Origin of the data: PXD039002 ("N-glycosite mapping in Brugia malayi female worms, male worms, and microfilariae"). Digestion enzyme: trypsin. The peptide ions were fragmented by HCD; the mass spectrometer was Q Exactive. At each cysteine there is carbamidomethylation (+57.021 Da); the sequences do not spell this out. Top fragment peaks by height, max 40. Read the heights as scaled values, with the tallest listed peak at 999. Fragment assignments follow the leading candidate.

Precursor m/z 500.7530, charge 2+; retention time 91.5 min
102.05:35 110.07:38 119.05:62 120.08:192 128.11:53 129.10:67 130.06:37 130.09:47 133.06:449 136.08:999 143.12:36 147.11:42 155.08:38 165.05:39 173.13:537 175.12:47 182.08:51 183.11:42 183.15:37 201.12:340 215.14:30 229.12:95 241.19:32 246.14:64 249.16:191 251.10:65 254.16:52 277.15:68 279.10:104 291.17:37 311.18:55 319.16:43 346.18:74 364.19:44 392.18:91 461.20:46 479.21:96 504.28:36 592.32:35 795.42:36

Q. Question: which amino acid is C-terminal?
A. Asparagine, N.

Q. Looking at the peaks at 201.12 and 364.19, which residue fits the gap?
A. Peak-to-peak difference 163.07; matches tyrosine (Y), residue mass 163.06.

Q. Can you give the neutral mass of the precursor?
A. 999.491 Da, the result of (m/z minus 1.00728) times 2.

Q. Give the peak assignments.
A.
133.06: y1+
246.14: y2+
201.12: b2+
364.19: b3+
479.21: b4+
229.12: y2-NH3+
392.18: y3-NH3+
183.11: b2-H2O+
346.18: b3-H2O+
461.20: b4-H2O+
173.13: a2+
249.16: LY-CO internal
251.10: YD-CO internal
277.15: LY internal
279.10: YD internal
136.08: imm Y

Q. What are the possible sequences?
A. SLYDIYLN (98%)

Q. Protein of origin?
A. ATP synthase F(0) complex subunit e, mitochondrial (Bm1_24580, A8PG72), residues 77 to 84.